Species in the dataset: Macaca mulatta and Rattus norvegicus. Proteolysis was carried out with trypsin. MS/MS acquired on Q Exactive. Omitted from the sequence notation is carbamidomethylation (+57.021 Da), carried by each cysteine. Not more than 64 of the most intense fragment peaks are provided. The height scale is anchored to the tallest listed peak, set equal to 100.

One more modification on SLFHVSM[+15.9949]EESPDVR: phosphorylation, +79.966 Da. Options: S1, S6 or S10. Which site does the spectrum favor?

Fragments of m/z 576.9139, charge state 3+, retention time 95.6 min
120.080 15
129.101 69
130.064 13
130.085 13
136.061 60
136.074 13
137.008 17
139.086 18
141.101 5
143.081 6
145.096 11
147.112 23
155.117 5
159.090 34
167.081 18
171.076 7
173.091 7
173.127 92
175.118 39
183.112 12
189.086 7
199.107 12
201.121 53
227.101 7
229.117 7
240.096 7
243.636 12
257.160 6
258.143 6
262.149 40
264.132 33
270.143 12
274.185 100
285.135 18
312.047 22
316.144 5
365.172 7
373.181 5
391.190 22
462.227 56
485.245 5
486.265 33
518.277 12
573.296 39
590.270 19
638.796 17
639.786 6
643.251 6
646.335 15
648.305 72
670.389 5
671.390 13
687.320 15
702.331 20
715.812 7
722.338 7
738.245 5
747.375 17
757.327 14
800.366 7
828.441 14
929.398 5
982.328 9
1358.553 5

Modification at S6 explains y5 at 573.296 and y6 at 702.331; modification at S10 does not. Checked against b2 at 201.121 and b4 at 485.245: S6 fits, no fit for S1. Modification site S6, peptide SLFHVS[+79.9663]M[+15.9949]EESPDVR.

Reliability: very strong
Peak identities:
m/z 175.118: y1
m/z 274.185: y2
m/z 486.265: y4
m/z 243.636: y4^2
m/z 573.296: y5
m/z 702.331: y6
m/z 201.121: b2
m/z 485.245: b4
m/z 257.160: y2-17
m/z 715.812: y12-98^2
m/z 183.112: b2-18
m/z 800.366: b7-98
m/z 929.398: b8-98
m/z 173.127: a2
m/z 120.080: Imm-F